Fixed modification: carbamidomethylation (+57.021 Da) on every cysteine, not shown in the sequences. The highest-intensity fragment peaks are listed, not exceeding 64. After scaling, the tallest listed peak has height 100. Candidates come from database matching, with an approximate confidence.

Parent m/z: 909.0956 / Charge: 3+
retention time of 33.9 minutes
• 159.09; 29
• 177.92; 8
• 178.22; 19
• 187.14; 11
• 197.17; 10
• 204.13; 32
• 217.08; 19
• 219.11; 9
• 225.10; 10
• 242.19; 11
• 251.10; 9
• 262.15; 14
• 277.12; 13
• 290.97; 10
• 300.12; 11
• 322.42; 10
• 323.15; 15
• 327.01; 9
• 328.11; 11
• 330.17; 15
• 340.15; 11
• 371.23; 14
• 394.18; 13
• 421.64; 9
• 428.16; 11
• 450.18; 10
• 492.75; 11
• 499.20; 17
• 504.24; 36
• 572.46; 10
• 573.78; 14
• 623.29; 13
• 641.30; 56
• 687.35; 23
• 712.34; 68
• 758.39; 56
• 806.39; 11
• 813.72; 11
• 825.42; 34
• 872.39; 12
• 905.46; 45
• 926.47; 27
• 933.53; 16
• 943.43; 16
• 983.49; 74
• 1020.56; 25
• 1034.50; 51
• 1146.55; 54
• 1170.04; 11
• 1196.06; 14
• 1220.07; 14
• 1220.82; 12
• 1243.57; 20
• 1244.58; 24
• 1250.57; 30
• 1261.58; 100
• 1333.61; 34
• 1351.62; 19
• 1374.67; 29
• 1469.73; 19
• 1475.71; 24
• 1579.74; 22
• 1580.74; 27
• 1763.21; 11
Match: KIEGAGMAFESETIDYGTIAHNADGK
Conf.: firm
PTMs: none | Molecular formula: C117H181N31O42S | Error: -1.9 ppm | Explained intensity: 71% | Bond coverage: 17 of 25 | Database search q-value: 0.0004 | Protein's organism: Flavobacterium johnsoniae | Peptide ends: one end was not made by the enzyme | Order not fixed by the main ion series: K1-I2, G4-M7, S11-E12, N22-D24, G25-K26
Ions assigned: 204.13 -> y(2), 504.24 -> y(5), 641.30 -> y(6), 712.34 -> y(7), 825.42 -> y(8), 926.47 -> y(9), 983.49 -> y(10), 1146.55 -> y(11), 573.78 -> y(11)²⁺, 1261.58 -> y(12), 1374.67 -> y(13), 1475.71 -> y(14), 242.19 -> b(2), 371.23 -> b(3), 687.35 -> b(7), 758.39 -> b(8), 905.46 -> b(9), 1034.50 -> b(10), 1250.57 -> b(12), 1351.62 -> b(13), 1579.74 -> b(15), 623.29 -> y(6)-H2O, 1243.57 -> y(12)-H2O, 1333.61 -> b(13)-H2O, 217.08 -> ES internal, 219.11 -> AF internal, 277.12 -> FE internal, 323.15 -> AHN internal, 330.17 -> TID internal, 394.18 -> AHNA internal, 1244.58 -> y(12)-H2O+i, 1580.74 -> b(15)+i

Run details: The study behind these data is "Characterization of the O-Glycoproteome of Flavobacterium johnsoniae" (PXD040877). The sample under study is from Flavobacterium johnsoniae UW101. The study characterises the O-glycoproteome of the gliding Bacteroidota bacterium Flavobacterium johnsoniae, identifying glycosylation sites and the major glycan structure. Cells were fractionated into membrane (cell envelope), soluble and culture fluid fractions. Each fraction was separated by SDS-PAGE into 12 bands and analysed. The sample: strain: UW101; extract: SDS-PAGE gel bands, trypsin digest. Peptides were produced with trypsin as the protease. Acquisition was done on Orbitrap Fusion Lumos.